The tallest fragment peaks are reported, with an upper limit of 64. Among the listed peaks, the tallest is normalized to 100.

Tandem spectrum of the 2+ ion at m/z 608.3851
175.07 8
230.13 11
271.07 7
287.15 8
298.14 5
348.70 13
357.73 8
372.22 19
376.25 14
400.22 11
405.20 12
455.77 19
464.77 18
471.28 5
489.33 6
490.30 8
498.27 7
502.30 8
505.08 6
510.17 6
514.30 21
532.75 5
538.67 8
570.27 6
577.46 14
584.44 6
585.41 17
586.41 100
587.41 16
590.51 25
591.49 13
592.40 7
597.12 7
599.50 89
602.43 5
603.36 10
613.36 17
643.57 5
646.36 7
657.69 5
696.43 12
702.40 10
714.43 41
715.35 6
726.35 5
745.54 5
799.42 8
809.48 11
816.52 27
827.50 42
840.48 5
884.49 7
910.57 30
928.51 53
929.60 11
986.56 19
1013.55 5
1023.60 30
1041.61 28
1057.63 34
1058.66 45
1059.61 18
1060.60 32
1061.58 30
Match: [TMT6plex]-GLNVTLTIR, very strong
Elemental formula: C51[13C]4H99N14[15N]O15
Mass error: +0.6 ppm
Share of listed intensity explained: 48%
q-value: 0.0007
Measured neutral mass: 1214.756 Da
Order taken from the database: none
Assignments: y1 at 175.07, y2-NH3 at 271.07, b1 at 287.15, a2 or y3-NH3 at 372.22, b2 at 400.22, y4 at 502.30, b3 at 514.30, a4 or y5-H2O at 585.41, parent-H2O²⁺ at 599.50, y5 at 603.36, b4 at 613.36, b5-H2O at 696.43, y6 at 702.40, b5 at 714.43, b5 iso1 at 715.35, y7-NH3 at 799.42, b6-H2O at 809.48, y7 at 816.52, b6 at 827.50, b7-H2O at 910.57, b7 at 928.51, y8 at 929.60, a8 at 1013.55, b8-H2O at 1023.60, b8 at 1041.61

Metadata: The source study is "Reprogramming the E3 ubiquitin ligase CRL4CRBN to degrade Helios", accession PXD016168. Organism: Homo sapiens. Experimental condition: run type: fraction series; strain: Jurkat; material: cells; health: T-cell acute lymphoblastic leukemia cell line; time: 4 hours; tmt channels: vehicle (DMSO) x3, ALV1 1 µM, ALV2 1 µM; fraction: 5. enzyme=trypsin. The peptide ions were fragmented by CID; the mass spectrometer was Orbitrap Fusion Lumos. Fragment masses are of low resolution, good to about 0.5 m/z.